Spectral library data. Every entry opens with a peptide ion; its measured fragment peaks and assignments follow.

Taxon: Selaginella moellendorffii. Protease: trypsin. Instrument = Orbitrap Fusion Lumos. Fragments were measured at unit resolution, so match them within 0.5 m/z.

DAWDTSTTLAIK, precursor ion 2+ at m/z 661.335
- 471.49 0.10
- 488.34 0.10 b4
- 505.08 0.56
- 539.52 0.13
- 548.78 0.87
- 550.02 0.09
- 559.66 0.29
- 568.48 0.49 y10++
- 569.12 0.26
- 578.68 0.14
- 589.45 0.18 b5
- 624.49 0.09
- 641.44 0.10
- 642.61 0.13
- 643.62 0.44
- 646.61 0.16 y6
- 648.73 0.09
- 649.78 0.11
- 652.35 0.44 p-H2O++
- 653.06 0.16
- 729.48 0.10
- 733.61 0.41 y7
- 734.65 0.10 y7 iso1
- 752.71 0.12
- 753.61 0.11
- 761.11 0.10
- 761.73 0.10
- 783.71 0.12
- 818.85 1.00
- 819.69 0.14
- 824.53 0.09
- 833.65 0.10
- 834.70 0.32 y8
- 835.66 0.13 y8 iso1
- 866.99 0.09
- 877.82 0.09
- 911.72 0.14
- 949.75 0.58 y9
- 950.73 0.21 y9 iso1
- 1175.80 0.19 b11
Probability correct: 99%

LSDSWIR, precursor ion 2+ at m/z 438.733
- 173.17 0.07 a2
- 175.16 0.04 y1
- 201.16 0.17 b2
- 288.29 0.07
- 298.20 0.04 b3-H2O
- 308.76 0.05
- 373.24 0.05
- 403.24 0.07 b4
- 421.15 0.07
- 426.40 0.06
- 428.54 0.05
- 429.95 1.00 p-H2O++
- 431.00 0.04
- 432.39 0.22
- 470.56 0.18
- 471.40 0.06
- 474.40 0.13 y3
- 528.11 0.04
- 536.38 0.04
- 550.62 0.27
- 551.51 0.05
- 561.46 0.19 y4
- 562.48 0.08 y4 iso1
- 564.64 0.04
- 589.45 0.04 b5
- 592.68 0.12
- 593.45 0.04
- 616.51 0.08
- 617.48 0.04
- 621.23 0.21
- 622.08 0.09
- 664.54 0.05
- 675.51 0.05
- 676.48 0.97 y5
- 677.51 0.40 y5 iso1
- 702.52 0.06 b6
- 745.64 0.05
- 763.55 0.39 y6
- 764.58 0.17 y6 iso1
- 773.52 0.06
Probability correct: 99%

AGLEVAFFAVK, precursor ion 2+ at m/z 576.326
- 204.17 0.19
- 215.15 0.09
- 228.30 0.09 y2-H2O
- 243.11 0.11
- 317.29 0.26 y3
- 338.30 0.17
- 446.97 0.30
- 452.31 0.23 b5-H2O
- 453.36 0.08
- 455.51 0.66
- 464.44 0.77 y4
- 465.45 0.15 y4 iso1
- 523.44 0.97 b6-H2O
- 524.43 0.25 b6-H2O iso1
- 541.47 0.09 b6
- 558.87 0.59
- 559.56 0.21
- 567.56 0.88 p-H2O++
- 611.52 1.00 y5
- 612.51 0.29 y5 iso1
- 625.53 0.13
- 670.51 0.50 b7-H2O
- 671.59 0.22 b7-H2O iso1
- 682.57 0.75 y6
- 683.57 0.28 y6 iso1
- 688.54 0.07 b7
- 779.65 0.09
- 796.65 0.94
- 797.61 0.29
- 800.64 0.07
- 817.59 0.36 b8-H2O
- 818.67 0.22 b8-H2O iso1
- 892.72 0.08 y8-H2O
- 909.74 0.80
- 910.74 0.41
- 913.67 0.13
- 914.71 0.08
- 930.66 0.45
- 931.68 0.26
- 948.72 0.13
Probability correct: 98%